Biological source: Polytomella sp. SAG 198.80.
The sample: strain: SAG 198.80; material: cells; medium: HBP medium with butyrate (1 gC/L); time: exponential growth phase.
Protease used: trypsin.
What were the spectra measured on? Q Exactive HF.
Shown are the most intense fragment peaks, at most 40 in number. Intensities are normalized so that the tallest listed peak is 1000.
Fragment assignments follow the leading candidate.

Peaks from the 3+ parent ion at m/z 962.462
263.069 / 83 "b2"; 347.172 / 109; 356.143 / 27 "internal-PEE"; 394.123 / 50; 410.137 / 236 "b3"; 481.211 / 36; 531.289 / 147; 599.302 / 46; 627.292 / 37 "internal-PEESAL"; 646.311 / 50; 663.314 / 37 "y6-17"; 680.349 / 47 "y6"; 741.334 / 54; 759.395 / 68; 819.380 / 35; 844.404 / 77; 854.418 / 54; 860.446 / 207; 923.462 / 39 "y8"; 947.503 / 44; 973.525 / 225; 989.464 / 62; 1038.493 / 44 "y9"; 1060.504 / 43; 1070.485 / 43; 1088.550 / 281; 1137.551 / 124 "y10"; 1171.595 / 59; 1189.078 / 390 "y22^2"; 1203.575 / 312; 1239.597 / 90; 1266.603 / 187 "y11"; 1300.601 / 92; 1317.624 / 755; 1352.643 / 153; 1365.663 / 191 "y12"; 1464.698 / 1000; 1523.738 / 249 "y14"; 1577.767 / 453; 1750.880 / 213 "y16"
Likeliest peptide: M(ox)DFVPEESALNLSAVEVDKDTMAMVK
P(correct): 90%
Elemental formula: C123H201N29O44S3 | Share of listed intensity explained: 30% | Bond coverage: 11 of 25 | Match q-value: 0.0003 | Precursor neutral mass: 2884.364 Da | Order not fixed by the main ion series: M1-D2, P5-L10, N11-L12, S13-A14, K19-D20, T21-K26